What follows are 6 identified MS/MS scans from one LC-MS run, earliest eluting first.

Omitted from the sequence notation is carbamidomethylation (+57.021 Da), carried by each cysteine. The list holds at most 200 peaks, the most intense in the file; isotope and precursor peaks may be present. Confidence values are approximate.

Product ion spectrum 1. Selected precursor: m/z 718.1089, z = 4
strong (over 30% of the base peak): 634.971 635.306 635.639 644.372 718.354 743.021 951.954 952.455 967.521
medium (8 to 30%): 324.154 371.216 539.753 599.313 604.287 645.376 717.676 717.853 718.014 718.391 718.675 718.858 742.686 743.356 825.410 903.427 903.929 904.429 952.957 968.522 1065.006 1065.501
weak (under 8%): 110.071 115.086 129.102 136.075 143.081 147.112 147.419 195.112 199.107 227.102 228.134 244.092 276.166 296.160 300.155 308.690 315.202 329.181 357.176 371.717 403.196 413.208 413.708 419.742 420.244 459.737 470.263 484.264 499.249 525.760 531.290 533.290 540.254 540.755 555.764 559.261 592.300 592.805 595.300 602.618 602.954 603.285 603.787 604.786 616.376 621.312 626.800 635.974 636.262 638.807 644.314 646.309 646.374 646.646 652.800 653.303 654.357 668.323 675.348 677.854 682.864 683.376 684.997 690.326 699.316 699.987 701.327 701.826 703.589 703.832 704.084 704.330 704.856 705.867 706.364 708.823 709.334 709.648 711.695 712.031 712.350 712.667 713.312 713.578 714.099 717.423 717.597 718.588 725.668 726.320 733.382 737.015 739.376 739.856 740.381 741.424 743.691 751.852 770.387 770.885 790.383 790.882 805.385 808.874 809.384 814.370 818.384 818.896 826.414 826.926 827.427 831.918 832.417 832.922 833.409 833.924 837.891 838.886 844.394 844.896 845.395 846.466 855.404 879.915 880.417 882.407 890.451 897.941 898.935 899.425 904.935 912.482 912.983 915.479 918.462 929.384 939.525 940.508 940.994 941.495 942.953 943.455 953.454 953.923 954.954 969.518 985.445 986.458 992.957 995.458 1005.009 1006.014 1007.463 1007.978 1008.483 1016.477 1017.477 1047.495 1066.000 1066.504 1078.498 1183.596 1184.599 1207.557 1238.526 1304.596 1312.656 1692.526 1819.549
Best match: TRVSSLPPEPPETGVSHLCPEPPETR
Conf.: 0.90
Modifications: only the fixed ones
Monoisotopic mass: 2868.4076 Da
Intensity explained: 60%
Residues whose order the peaks leave open: T1-S5, P11-E12, G14-L18, P20-E21, P22-E24, T25-R26
Ions assigned: immonium H 110.071, internal-PP 195.112, internal-PE-CO 199.107, internal-PE 227.102, y2 276.166, internal-PPE 324.154, b7++ 371.216, b7++ 13C 371.717, y7++ 413.208, y7++ 13C 413.708, b8++ 419.742, b8++ 13C 420.244, b9++ 484.264, b5 531.290, y5 599.313, y16+++ 602.618, y16+++ 13C 602.954, y16+++ 13C2 603.285, a6 616.376, y17+++ 634.971, y17+++ 13C 635.306, y17+++ 13C2 635.639, y17+++ 13C3 635.974, b6 644.372, b6 13C 645.376, b6 13C2 646.374, y11-H2O++ 652.800, y11-NH3++ 653.303, y13++ 739.856, b7 741.424, y20+++ 742.686, y20+++ 13C 743.021, y20+++ 13C2 743.356, y20+++ 13C3 743.691, y14++ 790.383, y14++ 13C 790.882, y7 825.410, y7 13C 826.414, y16++ 903.427, y16++ 13C 903.929, y16++ 13C2 904.429, y16++ 13C3 904.935, a9 939.525, y17-H2O++ 942.953, y17-H2O++ 13C 943.455, y17++ 951.954, y17++ 13C 952.455, y17++ 13C2 952.957, y17++ 13C3 953.454, b9 967.521, b9 13C 968.522, b9 13C2 969.518, y8 985.445, y18-H2O++ 1007.463, y18++ 1016.477, y19++ 1065.006, y19++ 13C 1065.501, y19++ 13C2 1066.000, y19++ 13C3 1066.504, y11-H2O 1304.596

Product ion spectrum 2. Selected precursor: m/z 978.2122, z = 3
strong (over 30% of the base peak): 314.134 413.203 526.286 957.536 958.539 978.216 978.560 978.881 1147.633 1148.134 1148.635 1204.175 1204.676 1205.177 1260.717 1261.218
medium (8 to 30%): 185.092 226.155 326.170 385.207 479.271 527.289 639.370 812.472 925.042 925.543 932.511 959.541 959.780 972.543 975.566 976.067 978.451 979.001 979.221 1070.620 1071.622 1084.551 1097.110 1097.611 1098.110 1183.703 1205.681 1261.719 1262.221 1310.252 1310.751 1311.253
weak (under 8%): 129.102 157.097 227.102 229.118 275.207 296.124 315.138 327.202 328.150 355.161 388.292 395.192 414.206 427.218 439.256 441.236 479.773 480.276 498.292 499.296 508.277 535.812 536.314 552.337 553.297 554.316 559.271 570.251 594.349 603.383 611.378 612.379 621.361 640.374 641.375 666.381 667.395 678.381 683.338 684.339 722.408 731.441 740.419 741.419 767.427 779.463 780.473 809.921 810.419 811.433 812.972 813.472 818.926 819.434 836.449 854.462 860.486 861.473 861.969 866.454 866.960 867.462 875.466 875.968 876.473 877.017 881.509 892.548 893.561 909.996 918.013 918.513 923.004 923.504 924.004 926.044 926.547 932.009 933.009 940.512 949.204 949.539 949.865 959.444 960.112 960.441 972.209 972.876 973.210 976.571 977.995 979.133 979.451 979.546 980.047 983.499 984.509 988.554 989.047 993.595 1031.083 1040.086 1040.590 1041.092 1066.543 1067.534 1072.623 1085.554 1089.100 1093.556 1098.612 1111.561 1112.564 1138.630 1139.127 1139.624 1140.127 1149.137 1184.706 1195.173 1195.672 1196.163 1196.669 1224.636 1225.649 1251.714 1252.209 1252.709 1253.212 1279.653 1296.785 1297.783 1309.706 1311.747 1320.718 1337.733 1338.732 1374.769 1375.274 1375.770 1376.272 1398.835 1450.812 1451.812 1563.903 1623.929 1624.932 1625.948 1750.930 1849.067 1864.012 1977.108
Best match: SPEVLITNETPKPETIIIPEQSQIKK
Conf.: 0.99
Modifications: none
Monoisotopic mass: 2931.6169 Da
Intensity explained: 82%
Residues whose order the peaks leave open: P11-K12, P13-T15, S22-Q23
Ions assigned: y1-H2O 129.102, a2 157.097, b2 185.092, internal-PK 226.155, internal-PE 227.102, internal-EV 229.118, y2 275.207, b3-H2O 296.124, b3 314.134, b3 13C 315.138, internal-PEV 326.170, internal-TPK 327.202, internal-ETP 328.150, internal-PEQ 355.161, a4 385.207, y3 388.292, b4-H2O 395.192, b4 413.203, b4 13C 414.206, internal-PEVL 439.256, internal-PETI 441.236, y8++ 479.271, y8++ 13C 479.773, y8++ 13C2 480.276, a5 498.292, a5 13C 499.296, b5-H2O 508.277, b5 526.286, b5 13C 527.289, y9++ 535.812, y9++ 13C 536.314, internal-PEVLI 552.337, internal-PKPET 553.297, internal-PETII 554.316, internal-PEQSQ 570.251, y5 603.383, a6 611.378, a6 13C 612.379, b6-H2O 621.361, b6 639.370, b6 13C 640.374, b6 13C2 641.375, internal-PKPETI 666.381, internal-PEQSQI 683.338, internal-PEQSQI 13C 684.339, b7-H2O 722.408, y6 731.441, b7 740.419, b7 13C 741.419, b15-H2O++ 809.921, b15-H2O++ 13C 810.419, y14++ 812.472, y14++ 13C 812.972, y14++ 13C2 813.472, b15++ 818.926, b15++ 13C 819.434, b8-H2O 836.449, b8 854.462, y7 860.486, b16-H2O++ 866.454, b16-H2O++ 13C 866.960, b16-H2O++ 13C2 867.462, b16++ 875.466, b16++ 13C 875.968, b16++ 13C2 876.473, b17-H2O++ 923.004, b17-H2O++ 13C 923.504, b17-H2O++ 13C2 924.004, y16++ 925.042, y16++ 13C 925.543, y16++ 13C2 926.044, y16++ 13C3 926.547, b17++ 932.009, b17++ 13C 932.511, b17++ 13C2 933.009, y8-NH3 940.512, y25+++ 949.204, y25+++ 13C 949.539, y8 957.536, y8 13C 958.539, y8 13C2 959.541, p-H2O+++ 972.209, p-H2O+++ 13C 972.543, p-H2O+++ 13C2 972.876, p-H2O+++ 13C3 973.210, y17++ 975.566, y17++ 13C 976.067, y17++ 13C2 976.571, p+++ 978.216, b9 983.499, b9 13C 984.509, b18++ 988.554, b18++ 13C 989.047, y18-H2O++ 1031.083, y18++ 1040.086, y18++ 13C 1040.590, y18++ 13C2 1041.092, b10-H2O 1066.543, b10-NH3 1067.534, y9 1070.620, y9 13C 1071.622, y9 13C2 1072.623, b10 1084.551, b10 13C 1085.554, y19++ 1097.110, y19++ 13C 1097.611, y19++ 13C2 1098.110, y19++ 13C3 1098.612, y20-H2O++ 1138.630, y20-NH3++ 1139.127, y20-NH3++ 13C 1139.624, y20-NH3++ 13C2 1140.127, y20++ 1147.633, y20++ 13C 1148.134, y20++ 13C2 1148.635, y20++ 13C3 1149.137, y10 1183.703, y10 13C 1184.706, y21-H2O++ 1195.173, y21-NH3++ 1195.672, y21++ 1204.175, y21++ 13C 1204.676, y21++ 13C2 1205.177, y21++ 13C3 1205.681, y22-H2O++ 1251.714, y22-NH3++ 1252.209, y22-NH3++ 13C 1252.709, y22-NH3++ 13C2 1253.212, y22++ 1260.717, y22++ 13C 1261.218, y22++ 13C2 1261.719, y22++ 13C3 1262.221, y11 1296.785, y11 13C 1297.783, b12 1309.706, y23++ 1310.252, y23++ 13C 1310.751, y23++ 13C2 1311.253, y23++ 13C3 1311.747, b24-H2O++ 1320.718, y24++ 1374.769, y24++ 13C 1375.274, y24++ 13C2 1375.770, y24++ 13C3 1376.272, y14 1623.929, y14 13C 1624.932, y14 13C2 1625.948, y16 1849.067

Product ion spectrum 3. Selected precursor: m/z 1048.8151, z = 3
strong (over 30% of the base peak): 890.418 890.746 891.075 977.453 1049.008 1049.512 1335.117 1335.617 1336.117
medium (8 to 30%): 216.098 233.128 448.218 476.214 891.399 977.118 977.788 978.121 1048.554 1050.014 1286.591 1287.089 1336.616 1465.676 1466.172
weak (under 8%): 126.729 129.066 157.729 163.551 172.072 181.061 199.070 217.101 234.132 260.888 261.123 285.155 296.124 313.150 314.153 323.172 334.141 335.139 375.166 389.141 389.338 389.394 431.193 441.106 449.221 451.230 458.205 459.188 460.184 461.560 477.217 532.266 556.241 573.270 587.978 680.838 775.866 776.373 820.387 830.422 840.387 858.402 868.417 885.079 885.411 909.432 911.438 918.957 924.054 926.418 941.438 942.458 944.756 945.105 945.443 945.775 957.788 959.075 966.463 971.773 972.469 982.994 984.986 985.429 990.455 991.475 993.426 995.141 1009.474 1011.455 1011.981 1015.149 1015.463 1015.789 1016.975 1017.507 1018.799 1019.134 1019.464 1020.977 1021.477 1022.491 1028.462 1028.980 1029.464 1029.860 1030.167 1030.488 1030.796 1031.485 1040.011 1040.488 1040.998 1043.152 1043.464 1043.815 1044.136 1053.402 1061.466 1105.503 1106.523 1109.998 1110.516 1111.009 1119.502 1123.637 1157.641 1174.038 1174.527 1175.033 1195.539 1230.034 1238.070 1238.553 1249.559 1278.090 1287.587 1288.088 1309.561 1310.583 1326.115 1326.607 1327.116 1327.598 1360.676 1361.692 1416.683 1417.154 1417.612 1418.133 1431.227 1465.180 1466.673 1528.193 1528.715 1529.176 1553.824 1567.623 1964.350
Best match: TNPYPPQQYSSFQMDKLECGQLGNWR
Conf.: 0.99
Modifications: only the fixed ones
Monoisotopic mass: 3143.4229 Da
Intensity explained: 53%
Residues whose order the peaks leave open: T1-N2, F12-D15, K16-L17, G20-Q21, G23-R26
Ions assigned: internal-GN 172.072, b2-NH3 199.070, b2 216.098, b2 13C 217.101, internal-PY-CO 233.128, internal-PY-CO 13C 234.132, internal-PY 261.123, a3 285.155, b3-NH3 296.124, b3 313.150, b3 13C 314.153, y5++ 323.172, internal-NPY 375.166, a4 448.218, a4 13C 449.221, internal-PPQQ 451.230, b4-H2O 458.205, b4-NH3 459.188, internal-LECG 460.184, b4 476.214, b4 13C 477.217, y4 532.266, b5-NH3 556.241, b5 573.270, y11++ 680.838, y7 830.422, b8 926.418, y15++ 941.438, y24+++ 977.118, y24+++ 13C 977.453, y24+++ 13C2 977.788, y24+++ 13C3 978.121, y8 990.455, y17++ 1028.462, p-NH3+++ 1043.152, y18++ 1109.998, y9 1119.502, y19++ 1174.038, y20++ 1238.070, y21-NH3++ 1278.090, y21++ 1286.591, y21++ 13C 1287.089, y21++ 13C2 1287.587, y21++ 13C3 1288.088, y22-H2O++ 1326.115, y22-H2O++ 13C 1326.607, y22-H2O++ 13C2 1327.116, y22++ 1335.117, y22++ 13C 1335.617, y22++ 13C2 1336.117, y22++ 13C3 1336.616, y11 1360.676, y24++ 1465.180, y24++ 13C 1465.676, y24++ 13C2 1466.172, y24++ 13C3 1466.673

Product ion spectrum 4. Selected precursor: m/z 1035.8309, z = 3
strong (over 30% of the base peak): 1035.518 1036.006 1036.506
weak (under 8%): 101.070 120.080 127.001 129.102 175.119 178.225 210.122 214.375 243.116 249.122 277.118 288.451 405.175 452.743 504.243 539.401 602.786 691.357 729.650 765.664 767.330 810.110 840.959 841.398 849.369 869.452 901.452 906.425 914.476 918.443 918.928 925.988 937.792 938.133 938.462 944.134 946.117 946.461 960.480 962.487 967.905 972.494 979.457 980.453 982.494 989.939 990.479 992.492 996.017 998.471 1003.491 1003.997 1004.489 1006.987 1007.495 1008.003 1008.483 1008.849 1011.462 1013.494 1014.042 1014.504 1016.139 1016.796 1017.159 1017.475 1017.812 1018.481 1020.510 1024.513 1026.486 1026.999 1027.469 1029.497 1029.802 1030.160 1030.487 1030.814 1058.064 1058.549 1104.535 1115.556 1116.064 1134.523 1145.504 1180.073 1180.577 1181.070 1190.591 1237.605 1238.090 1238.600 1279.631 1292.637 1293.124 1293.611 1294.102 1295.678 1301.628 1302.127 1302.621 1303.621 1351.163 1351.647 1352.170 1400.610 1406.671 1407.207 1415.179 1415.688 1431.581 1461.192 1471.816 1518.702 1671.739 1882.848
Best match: FEQVQDEDTYLENLAIQRNASAFFEK
Conf.: 0.90
Modifications: none
Monoisotopic mass: 3104.4727 Da
Intensity explained: 15%
Residues whose order the peaks leave open: F1-E2, T9-Y10, E12-L14, A15-K26
Ions assigned: immonium Q 101.070, immonium F 120.080, y1-H2O 129.102, a2 249.122, b2 277.118, b3 405.175, b4 504.243, y12++ 691.357, y15++ 869.452, y16++ 925.988, p-NH3+++ 1030.160, p-NH3+++ 13C 1030.487, p-NH3+++ 13C2 1030.814, y18++ 1058.064, y19++ 1115.556, y19++ 13C 1116.064, y20++ 1180.073, y20++ 13C 1180.577, y20++ 13C2 1181.070, y21++ 1237.605, y22-H2O++ 1292.637, y22-NH3++ 1293.124, y22++ 1301.628, y22++ 13C 1302.127, y22++ 13C2 1302.621, y23++ 1351.163, b24-H2O++ 1406.671, y24++ 1415.179, y24++ 13C 1415.688

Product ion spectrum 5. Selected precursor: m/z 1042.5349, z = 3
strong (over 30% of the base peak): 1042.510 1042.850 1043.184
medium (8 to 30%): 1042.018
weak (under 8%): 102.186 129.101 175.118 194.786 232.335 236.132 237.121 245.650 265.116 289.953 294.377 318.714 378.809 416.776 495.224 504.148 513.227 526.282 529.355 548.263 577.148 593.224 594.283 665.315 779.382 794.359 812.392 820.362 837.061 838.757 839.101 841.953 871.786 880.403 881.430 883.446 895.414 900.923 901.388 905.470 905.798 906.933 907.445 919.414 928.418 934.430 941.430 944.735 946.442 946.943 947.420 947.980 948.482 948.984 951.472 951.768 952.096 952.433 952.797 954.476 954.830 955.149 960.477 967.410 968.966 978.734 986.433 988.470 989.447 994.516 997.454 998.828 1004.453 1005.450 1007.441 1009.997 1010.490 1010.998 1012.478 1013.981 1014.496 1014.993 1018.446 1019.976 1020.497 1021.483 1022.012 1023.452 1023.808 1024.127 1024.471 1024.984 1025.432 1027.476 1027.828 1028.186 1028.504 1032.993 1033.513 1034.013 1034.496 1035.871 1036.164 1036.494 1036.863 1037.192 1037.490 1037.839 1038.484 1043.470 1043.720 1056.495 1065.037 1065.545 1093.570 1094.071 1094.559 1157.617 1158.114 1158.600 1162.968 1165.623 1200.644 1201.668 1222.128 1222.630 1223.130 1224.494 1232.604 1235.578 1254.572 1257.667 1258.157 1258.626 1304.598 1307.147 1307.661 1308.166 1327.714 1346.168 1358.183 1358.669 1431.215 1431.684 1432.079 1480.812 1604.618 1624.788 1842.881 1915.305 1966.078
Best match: TYFTVAEKGSFPDIIIYEYPSLRPYR
Conf.: 0.90
Modifications: none
Monoisotopic mass: 3124.5910 Da
Intensity explained: 6%
Residues whose order the peaks leave open: T1-Y2, S10-D13, I14-E18, Y19-R23, P24-Y25
Ions assigned: y1 175.118, a2 237.121, b2 265.116, b4-H2O 495.224, b4 513.227, y8++ 526.282, b5-H2O 594.283, b6-H2O 665.315, b7-H2O 794.359, b7 812.392, y13++ 841.953, b16-NH3++ 883.446, y23+++ 905.470, y23+++ 13C 905.798, p-NH3+++ 1036.863, p-NH3+++ 13C 1037.192, y17++ 1065.037, y17++ 13C 1065.545, y18++ 1093.570, y18++ 13C 1094.071, y19++ 1157.617, y19++ 13C 1158.114, y20++ 1222.128, y20++ 13C 1222.630, y20++ 13C2 1223.130, y21++ 1257.667, b23++ 1346.168, y24++ 1431.215

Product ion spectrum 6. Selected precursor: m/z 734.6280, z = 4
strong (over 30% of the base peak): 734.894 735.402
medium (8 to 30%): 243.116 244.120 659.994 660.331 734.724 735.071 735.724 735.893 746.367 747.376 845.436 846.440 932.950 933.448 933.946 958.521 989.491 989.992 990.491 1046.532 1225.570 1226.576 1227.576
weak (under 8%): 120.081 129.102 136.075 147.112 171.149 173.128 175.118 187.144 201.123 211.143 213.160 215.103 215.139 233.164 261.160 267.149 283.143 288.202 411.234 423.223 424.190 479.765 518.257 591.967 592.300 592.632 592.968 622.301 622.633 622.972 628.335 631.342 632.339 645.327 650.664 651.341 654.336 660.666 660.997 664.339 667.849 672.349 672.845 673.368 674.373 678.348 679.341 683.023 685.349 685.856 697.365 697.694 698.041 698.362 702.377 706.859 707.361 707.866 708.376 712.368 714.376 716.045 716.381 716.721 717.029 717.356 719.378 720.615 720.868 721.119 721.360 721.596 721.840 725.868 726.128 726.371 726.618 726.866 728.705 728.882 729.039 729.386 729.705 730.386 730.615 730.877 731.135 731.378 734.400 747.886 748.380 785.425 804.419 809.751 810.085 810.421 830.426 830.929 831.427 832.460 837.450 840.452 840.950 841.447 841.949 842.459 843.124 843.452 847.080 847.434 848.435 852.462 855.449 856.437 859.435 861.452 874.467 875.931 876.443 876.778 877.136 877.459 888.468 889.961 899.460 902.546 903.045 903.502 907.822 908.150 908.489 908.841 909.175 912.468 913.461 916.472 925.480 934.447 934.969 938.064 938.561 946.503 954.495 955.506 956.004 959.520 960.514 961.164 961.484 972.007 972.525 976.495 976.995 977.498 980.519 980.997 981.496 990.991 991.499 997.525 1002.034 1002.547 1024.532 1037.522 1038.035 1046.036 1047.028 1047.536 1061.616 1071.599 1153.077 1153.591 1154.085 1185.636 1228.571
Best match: LFSGKADITKPGYDPCNLLVDLDDIR
Conf.: 0.90
Modifications: only the fixed ones
Monoisotopic mass: 2934.4797 Da
Intensity explained: 33%
Residues whose order the peaks leave open: L1-F2, S3-D7, T9-C16
Ions assigned: immonium F 120.081, immonium Y 136.075, y1 175.118, a2 233.164, b2 261.160, y2 288.202, y7++ 423.223, y8++ 479.765, y4 518.257, b17+++ 622.301, b17+++ 13C 622.633, b17+++ 13C2 622.972, y5 631.342, y5 13C 632.339, b18+++ 659.994, b18+++ 13C 660.331, b18+++ 13C2 660.666, b18+++ 13C3 660.997, y11-H2O++ 664.339, b7 719.378, y6 746.367, y6 13C 747.376, y6 13C2 748.380, b8 832.460, y7 845.436, y7 13C 846.440, b16++ 875.931, b9-NH3 916.472, b17++ 932.950, b17++ 13C 933.448, b17++ 13C2 933.946, b17++ 13C3 934.447, y8 958.521, y8 13C 959.520, b18++ 989.491, b18++ 13C 989.992, b18++ 13C2 990.491, b18++ 13C3 990.991, b19-NH3++ 1037.522, b19++ 1046.036, b19++ 13C 1046.532, b19++ 13C2 1047.028, b19++ 13C3 1047.536, y9 1071.599, b21++ 1153.077, y10 1185.636

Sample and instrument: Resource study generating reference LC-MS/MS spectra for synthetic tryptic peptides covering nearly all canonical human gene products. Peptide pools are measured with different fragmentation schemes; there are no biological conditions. Sample details: run type: standard. Peptide fragmentation: HCD. Material: synthetic peptides.